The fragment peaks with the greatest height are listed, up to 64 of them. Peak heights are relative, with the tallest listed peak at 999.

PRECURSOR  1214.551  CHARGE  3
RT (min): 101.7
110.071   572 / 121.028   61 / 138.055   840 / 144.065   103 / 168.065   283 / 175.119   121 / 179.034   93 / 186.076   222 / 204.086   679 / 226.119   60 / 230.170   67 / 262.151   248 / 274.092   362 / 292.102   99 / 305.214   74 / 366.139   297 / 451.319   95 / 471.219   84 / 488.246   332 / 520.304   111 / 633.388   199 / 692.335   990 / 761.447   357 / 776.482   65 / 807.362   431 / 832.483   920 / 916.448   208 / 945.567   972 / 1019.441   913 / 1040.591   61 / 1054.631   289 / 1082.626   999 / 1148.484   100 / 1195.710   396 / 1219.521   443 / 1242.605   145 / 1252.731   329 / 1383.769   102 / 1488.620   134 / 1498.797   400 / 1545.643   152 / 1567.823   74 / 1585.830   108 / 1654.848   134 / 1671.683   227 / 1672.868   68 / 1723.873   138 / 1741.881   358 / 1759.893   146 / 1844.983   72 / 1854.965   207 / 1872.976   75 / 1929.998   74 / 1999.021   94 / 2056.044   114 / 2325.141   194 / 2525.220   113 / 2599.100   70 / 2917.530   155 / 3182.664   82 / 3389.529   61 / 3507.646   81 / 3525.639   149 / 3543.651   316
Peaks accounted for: {"b7": 1082.626, "y6": 692.335, "b6": 945.567, "b5": 832.483, "y9": 1019.441, "immonium H": 110.071, "y11": 1219.521, "y7": 807.362, "b11": 1498.797, "b8": 1195.710, "b14-H2O": 1741.881, "b4": 761.447, "y4": 488.246, "b9": 1252.731, "a7": 1054.631, "y2": 262.151, "y17-H3PO4": 1671.683, "b15-H2O": 1854.965, "b3": 633.388, "b21-H3PO4": 2325.141, "y15": 1545.643, "b14": 1759.893, "b13-H2O": 1654.848, "y14": 1488.620, "y1": 175.119, "b18-H3PO4": 2056.044, "b23-H3PO4": 2525.220, "b2": 520.304, "b12": 1585.830, "b10": 1383.769, "y10": 1148.484, "b17-H3PO4": 1999.021, "y4-NH3": 471.219, "b15": 1872.976, "whole tag": 305.214, "b12-H2O": 1567.823, "b16": 1929.998, "a15": 1844.983, "y26-H3PO4": 2599.100, "b13": 1672.868}
Peptide: [+304.2071]-SQLQALHIGMDSSSIGS[+79.9663]GPGDAEPDDGFPESR
Confidence: 99%
PTMs: a TMTpro tag on the N-terminus and phosphorylation on S17; Elemental formula: C143[13C]7H235N40[15N]2O59PS; Share of listed intensity explained: 71%; Cleavages seen: 25 of 31; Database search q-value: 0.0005; Organism: Rattus norvegicus

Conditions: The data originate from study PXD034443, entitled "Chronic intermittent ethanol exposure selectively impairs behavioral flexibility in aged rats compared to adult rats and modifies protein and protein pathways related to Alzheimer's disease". The analysed material came from Rattus norvegicus. The sample: material: hippocampus; time: aged (70 weeks old at start); extract: phosphopeptide enrichment; tmt mix: ethanol gavage and water gavage rats; fraction: 11. enzyme=trypsin. Measurements were performed with Q Exactive HF as the instrument.